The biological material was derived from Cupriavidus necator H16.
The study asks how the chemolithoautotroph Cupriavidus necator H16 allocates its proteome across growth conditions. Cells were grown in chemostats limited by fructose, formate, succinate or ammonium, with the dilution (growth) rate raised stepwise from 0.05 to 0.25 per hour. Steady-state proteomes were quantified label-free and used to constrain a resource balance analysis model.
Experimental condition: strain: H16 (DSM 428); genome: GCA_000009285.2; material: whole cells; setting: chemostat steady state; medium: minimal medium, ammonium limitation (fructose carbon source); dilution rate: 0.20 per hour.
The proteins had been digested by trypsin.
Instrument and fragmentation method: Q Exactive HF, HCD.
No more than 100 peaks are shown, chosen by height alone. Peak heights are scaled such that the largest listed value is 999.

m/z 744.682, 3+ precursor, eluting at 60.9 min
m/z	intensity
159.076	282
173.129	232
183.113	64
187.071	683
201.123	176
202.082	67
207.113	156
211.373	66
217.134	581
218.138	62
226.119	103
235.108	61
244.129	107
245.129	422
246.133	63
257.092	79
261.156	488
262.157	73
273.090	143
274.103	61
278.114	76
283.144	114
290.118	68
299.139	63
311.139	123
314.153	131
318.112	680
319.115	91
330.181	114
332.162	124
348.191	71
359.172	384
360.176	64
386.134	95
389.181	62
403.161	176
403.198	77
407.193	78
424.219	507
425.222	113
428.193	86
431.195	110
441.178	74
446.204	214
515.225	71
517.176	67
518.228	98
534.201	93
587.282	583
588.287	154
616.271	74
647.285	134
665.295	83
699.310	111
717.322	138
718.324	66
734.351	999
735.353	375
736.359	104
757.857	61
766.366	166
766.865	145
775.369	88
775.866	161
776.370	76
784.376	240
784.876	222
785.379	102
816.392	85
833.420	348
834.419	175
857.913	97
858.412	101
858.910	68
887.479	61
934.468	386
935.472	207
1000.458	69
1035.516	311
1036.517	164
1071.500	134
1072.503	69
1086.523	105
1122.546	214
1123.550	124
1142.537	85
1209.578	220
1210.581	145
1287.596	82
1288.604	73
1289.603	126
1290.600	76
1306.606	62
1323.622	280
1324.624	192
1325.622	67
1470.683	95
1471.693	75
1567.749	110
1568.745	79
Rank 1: GEMLSFPFNSSTTVFYYNK (0.99)
Modifications: none
Calculated monoisotopic mass: 2231.0245 Da
Bonds covered: 16 of 18
Taxon: Cupriavidus necator
Precursor neutral mass: 2231.024 Da
Annotated peaks:
y2	261.156
y3	424.219
y4	587.282
y5	734.351
y6	833.420
y7	934.468
y8	1035.516
y9	1122.546
y10	1209.578
y11	1323.622
y12	1470.683
y13	1567.749
y13^2	784.376
y14^2	857.913
b2	187.071
b3	318.112
b4	431.195
b5	518.228
b6	665.295
y2-NH3	244.129
y3-NH3	407.193
y5-NH3	717.322
y6-NH3	816.392
y11-NH3	1306.606
y13-H2O^2	775.369
y13-NH3^2	775.866
b6-H2O	647.285
a2	159.076
a3	290.118
a4	403.198
LS-CO internal	173.129
LS-H2O internal	183.113
LS internal	201.123
NS internal	202.082
SF-CO internal	207.113
FP-CO internal	217.134
SF internal	235.108
FP internal	245.129
YN internal	278.114
FY-CO internal	283.144
FY internal	311.139
MLS-H2O internal	314.153
LSF-H2O internal	330.181
MLS internal	332.162
LSF internal	348.191
PFN internal	359.172
YYN internal	441.178
PFNS internal	446.204
FP-CO internal 13C	218.138
FP internal 13C	246.133
y2 13C	262.157
b3 13C	319.115
PFN internal 13C	360.176
y3 13C	425.222
y4 13C	588.287
y5-NH3 13C	718.324
y5 13C	735.353
y5 13C2	736.359
y13-NH3^2 13C	776.370
y13^2 13C	784.876
y13^2 13C2	785.379
y6 13C	834.419
y14^2 13C	858.412
y14^2 13C2	858.910
y7 13C	935.472
y8 13C	1036.517
y9 13C	1123.550
y10 13C	1210.581
y11 13C	1324.624
y11 13C2	1325.622
y12 13C	1471.693
y13 13C	1568.745